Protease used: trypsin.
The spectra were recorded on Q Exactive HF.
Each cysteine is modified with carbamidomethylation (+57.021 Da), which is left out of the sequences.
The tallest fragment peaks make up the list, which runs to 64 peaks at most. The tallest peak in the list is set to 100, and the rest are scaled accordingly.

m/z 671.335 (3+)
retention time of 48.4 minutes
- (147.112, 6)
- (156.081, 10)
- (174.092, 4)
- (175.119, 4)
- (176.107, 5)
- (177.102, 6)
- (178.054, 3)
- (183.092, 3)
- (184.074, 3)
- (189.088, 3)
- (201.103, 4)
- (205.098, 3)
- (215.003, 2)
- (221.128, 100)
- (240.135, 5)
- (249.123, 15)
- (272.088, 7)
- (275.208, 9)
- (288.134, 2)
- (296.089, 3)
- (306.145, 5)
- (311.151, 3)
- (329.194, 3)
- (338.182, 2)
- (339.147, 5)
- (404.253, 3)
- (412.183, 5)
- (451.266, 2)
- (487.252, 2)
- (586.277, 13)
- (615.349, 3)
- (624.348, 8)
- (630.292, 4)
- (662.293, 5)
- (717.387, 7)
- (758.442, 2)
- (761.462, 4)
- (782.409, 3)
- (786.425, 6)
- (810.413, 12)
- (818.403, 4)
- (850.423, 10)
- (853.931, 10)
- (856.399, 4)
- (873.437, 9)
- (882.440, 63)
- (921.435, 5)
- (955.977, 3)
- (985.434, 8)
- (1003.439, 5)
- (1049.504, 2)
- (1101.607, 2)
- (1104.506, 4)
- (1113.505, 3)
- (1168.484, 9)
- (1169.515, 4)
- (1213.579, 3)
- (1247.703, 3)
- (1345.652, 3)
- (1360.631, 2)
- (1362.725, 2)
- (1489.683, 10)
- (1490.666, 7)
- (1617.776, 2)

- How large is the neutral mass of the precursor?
  M = (m/z − 1.00728) × 3 = 2010.983 Da.

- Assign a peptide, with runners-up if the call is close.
  TFGSGEADCGLRPLFEKK, 99%

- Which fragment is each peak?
  147.112: y1
275.208: y2
404.253: y3
761.462: y6
1247.703: y10
624.348: y10^2
1362.725: y11
717.387: y12^2
810.413: y14^2
853.931: y15^2
882.440: y16^2
955.977: y17^2
249.123: b2
306.145: b3
615.349: y10-H2O^2
873.437: y16-H2O^2
288.134: b3-H2O
221.128: a2
177.102: int(FG-CO)
205.098: int(FG)
487.252: int(PLFE)

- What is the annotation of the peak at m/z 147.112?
  Identity of m/z 147.112: y1 - the last residue (K), charge 1+.

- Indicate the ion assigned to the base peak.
  That's a2 at m/z 221.128, in other words the first 2 residues (TF), charge 1+, minus CO.

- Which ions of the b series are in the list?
  b2 and b3.